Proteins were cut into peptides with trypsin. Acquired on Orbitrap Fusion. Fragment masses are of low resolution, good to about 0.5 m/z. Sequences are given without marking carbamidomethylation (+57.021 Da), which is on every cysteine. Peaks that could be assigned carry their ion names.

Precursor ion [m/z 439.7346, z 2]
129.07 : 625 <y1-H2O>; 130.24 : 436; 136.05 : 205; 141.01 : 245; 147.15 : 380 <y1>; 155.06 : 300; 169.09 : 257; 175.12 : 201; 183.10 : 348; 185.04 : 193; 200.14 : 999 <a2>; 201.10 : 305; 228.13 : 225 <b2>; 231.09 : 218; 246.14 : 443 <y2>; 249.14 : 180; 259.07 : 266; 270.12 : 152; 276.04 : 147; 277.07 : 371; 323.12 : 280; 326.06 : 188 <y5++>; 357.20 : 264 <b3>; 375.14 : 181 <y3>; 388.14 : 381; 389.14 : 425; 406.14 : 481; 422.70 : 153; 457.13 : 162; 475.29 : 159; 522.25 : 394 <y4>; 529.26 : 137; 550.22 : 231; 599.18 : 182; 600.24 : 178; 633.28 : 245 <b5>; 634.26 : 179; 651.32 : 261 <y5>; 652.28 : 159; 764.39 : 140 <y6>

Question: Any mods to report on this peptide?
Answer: No modification to report.

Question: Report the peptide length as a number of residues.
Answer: 7 residues long.

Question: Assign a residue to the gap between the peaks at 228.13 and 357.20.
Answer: The difference is 129.07, which corresponds to glutamate (E), residue mass 129.04.

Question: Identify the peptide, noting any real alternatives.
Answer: {"NIEFEVK": "99%"}